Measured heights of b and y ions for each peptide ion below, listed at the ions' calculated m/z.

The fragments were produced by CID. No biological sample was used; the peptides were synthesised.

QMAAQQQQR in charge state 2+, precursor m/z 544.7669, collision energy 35
175.119 ... 0.82 (y1); 303.178 ... 0.94 (y2);
331.143 ... 0.47 (b3); 344.180 ... 0.25 (y5^2+);
379.699 ... 0.74 (y6^2+); 402.181 ... 0.46 (b4);
415.217 ... 0.87 (y7^2+); 431.236 ... 0.82 (y3);
480.738 ... 0.20 (y8^2+); 559.295 ... 1.00 (y4);
658.298 ... 0.08 (b6); 687.353 ... 0.84 (y5);
758.390 ... 0.25 (y6); 829.427 ... 0.16 (y7)

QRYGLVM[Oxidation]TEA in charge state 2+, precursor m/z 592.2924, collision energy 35
219.098 ... 0.02 (y2); 285.167 ... 0.07 (b2);
320.145 ... 0.07 (y3); 432.723 ... 0.01 (b7^2+);
448.230 ... 0.02 (b3); 467.181 ... 0.20 (y4);
483.247 ... 0.10 (b8^2+); 505.252 ... 0.03 (b4);
547.769 ... 1.00 (b9^2+); 566.249 ... 0.20 (y5);
618.336 ... 0.12 (b5); 679.333 ... 0.02 (y6);
717.404 ... 0.28 (b6); 736.355 ... 0.03 (y7);
864.440 ... 0.22 (b7); 899.418 ... 0.07 (y8);
965.487 ... 0.09 (b8); 1094.530 ... 0.01 (b9)

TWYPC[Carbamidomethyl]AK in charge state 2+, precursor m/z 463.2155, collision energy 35
147.113 ... 0.01 (y1); 218.150 ... 0.01 (y2);
288.134 ... 0.59 (b2); 319.652 ... 0.01 (y5^2+);
378.181 ... 0.01 (y3); 412.692 ... 0.02 (y6^2+);
451.198 ... 0.12 (b3); 475.233 ... 0.24 (y4);
548.250 ... 0.01 (b4); 638.297 ... 1.00 (y5);
779.318 ... 0.01 (b6); 824.376 ... 0.01 (y6)

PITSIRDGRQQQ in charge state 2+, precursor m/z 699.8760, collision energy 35
211.144 ... 0.03 (b2); 275.135 ... 0.03 (y2);
312.192 ... 0.06 (b3); 392.222 ... 0.01 (b7^2+);
399.224 ... 0.04 (b4); 403.194 ... 0.03 (y3);
444.226 ... 0.01 (y7^2+); 498.783 ... 0.10 (b9^2+);
500.768 ... 0.04 (y8^2+); 512.308 ... 0.04 (b5);
544.284 ... 0.08 (y9^2+); 562.812 ... 0.17 (b10^2+);
594.808 ... 0.15 (y10^2+); 616.316 ... 0.93 (y5);
626.841 ... 1.00 (b11^2+); 651.350 ... 0.18 (y11^2+);
668.409 ... 0.47 (b6); 731.343 ... 0.19 (y6);
783.436 ... 0.84 (b7); 840.457 ... 0.04 (b8);
887.444 ... 0.03 (y7); 996.559 ... 0.09 (b9);
1000.528 ... 0.03 (y8); 1087.560 ... 0.01 (y9);
1124.617 ... 0.07 (b10); 1188.608 ... 0.02 (y10);
1252.676 ... 0.10 (b11)

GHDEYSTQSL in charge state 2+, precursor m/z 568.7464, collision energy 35
195.088 ... 0.01 (b2); 219.134 ... 0.38 (y2);
310.115 ... 0.01 (b3); 345.130 ... 0.01 (b6^2+);
347.193 ... 0.08 (y3); 395.654 ... 0.01 (b7^2+);
439.157 ... 0.07 (b4); 448.240 ... 0.11 (y4);
459.683 ... 0.07 (b8^2+); 503.199 ... 1.00 (b9^2+);
535.272 ... 0.19 (y5); 540.236 ... 0.02 (y9^2+);
602.221 ... 0.29 (b5); 689.253 ... 0.20 (b6);
698.336 ... 0.05 (y6); 790.300 ... 0.16 (b7);
827.378 ... 0.01 (y7); 918.359 ... 0.77 (b8);
942.405 ... 0.01 (y8); 1005.391 ... 0.16 (b9)

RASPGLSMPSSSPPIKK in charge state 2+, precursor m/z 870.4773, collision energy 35
275.208 ... 0.02 (y2); 315.178 ... 0.02 (b3);
388.292 ... 0.01 (y3); 400.708 ... 0.01 (b8^2+);
412.230 ... 0.01 (b4); 422.250 ... 0.01 (y8^2+);
449.234 ... 0.01 (b9^2+); 469.252 ... 0.02 (b5);
485.345 ... 0.06 (y4); 492.750 ... 0.01 (b10^2+);
536.266 ... 0.01 (b11^2+); 536.297 ... 0.01 (y10^2+);
579.782 ... 0.01 (b12^2+); 579.813 ... 0.01 (y11^2+);
582.336 ... 0.45 (b6); 582.397 ... 0.45 (y5);
628.309 ... 0.03 (b13^2+); 636.355 ... 0.01 (y12^2+);
664.866 ... 0.01 (y13^2+); 669.368 ... 0.13 (b7);
669.429 ... 0.13 (y6); 676.835 ... 0.04 (b14^2+);
713.392 ... 0.02 (y14^2+); 733.377 ... 0.05 (b15^2+);
756.461 ... 0.05 (y7); 792.427 ... 0.01 (y16^2+);
797.424 ... 0.10 (b16^2+); 800.408 ... 0.42 (b8);
843.493 ... 0.07 (y8); 897.461 ... 0.01 (b9);
940.546 ... 0.22 (y9); 984.493 ... 0.07 (b10);
1071.525 ... 0.15 (b11); 1071.587 ... 0.15 (y10);
1158.557 ... 1.00 (b12); 1158.619 ... 1.00 (y11);
1255.610 ... 0.02 (b13); 1271.703 ... 0.01 (y12);
1328.724 ... 0.01 (y13); 1352.663 ... 0.01 (b14);
1425.777 ... 0.04 (y14); 1465.747 ... 0.36 (b15);
1512.809 ... 0.01 (y15); 1583.846 ... 0.01 (y16);
1593.842 ... 0.08 (b16)

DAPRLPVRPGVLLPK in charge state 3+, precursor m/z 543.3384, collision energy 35
179.128 ... 0.01 (y3^2+); 187.071 ... 0.01 (b2);
244.166 ... 0.68 (y2); 277.158 ... 0.01 (b5^2+);
284.124 ... 0.01 (b3); 285.205 ... 0.01 (y5^2+);
325.685 ... 0.01 (b6^2+); 357.250 ... 0.05 (y3);
362.242 ... 0.04 (y7^2+); 375.219 ... 0.01 (b7^2+);
440.225 ... 0.04 (b4); 440.292 ... 0.04 (y8^2+);
453.269 ... 0.21 (b8^2+); 470.334 ... 0.03 (y4);
489.827 ... 0.02 (y9^2+); 501.796 ... 0.02 (b9^2+);
530.307 ... 0.04 (b10^2+); 538.353 ... 0.01 (y10^2+);
553.309 ... 0.02 (b5); 569.402 ... 0.01 (y5);
579.841 ... 0.26 (b11^2+); 594.895 ... 0.06 (y11^2+);
626.424 ... 0.03 (y6); 636.383 ... 1.00 (b12^2+);
650.362 ... 0.04 (b6); 672.946 ... 0.02 (y12^2+);
721.472 ... 0.05 (y13^2+); 723.476 ... 0.19 (y7);
741.451 ... 0.05 (b14^2+); 749.430 ... 0.07 (b7);
756.990 ... 0.02 (y14^2+); 879.577 ... 0.01 (y8);
905.532 ... 0.01 (b8); 978.646 ... 0.01 (y9);
1002.584 ... 0.01 (b9); 1059.606 ... 0.01 (b10);
1075.699 ... 0.01 (y10); 1158.674 ... 0.01 (b11);
1188.783 ... 0.01 (y11); 1271.758 ... 0.01 (b12)

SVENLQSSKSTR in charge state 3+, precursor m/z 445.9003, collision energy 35
175.119 ... 0.01 (y1); 187.108 ... 0.08 (b2);
246.150 ... 0.01 (y4^2+); 276.167 ... 0.01 (y2);
289.666 ... 0.01 (y5^2+); 316.150 ... 0.01 (b3);
333.182 ... 0.02 (y6^2+); 363.199 ... 0.01 (y3);
397.212 ... 0.04 (y7^2+); 430.193 ... 0.01 (b4);
453.754 ... 0.01 (y8^2+); 491.294 ... 0.01 (y4);
510.775 ... 0.07 (y9^2+); 530.767 ... 0.01 (b10^2+);
543.277 ... 0.01 (b5); 575.297 ... 1.00 (y10^2+);
578.326 ... 0.01 (y5); 624.831 ... 0.01 (y11^2+);
665.358 ... 0.01 (y6); 671.336 ... 0.01 (b6);
758.368 ... 0.01 (b7); 793.416 ... 0.01 (y7);
845.400 ... 0.01 (b8); 906.500 ... 0.01 (y8);
973.495 ... 0.01 (b9)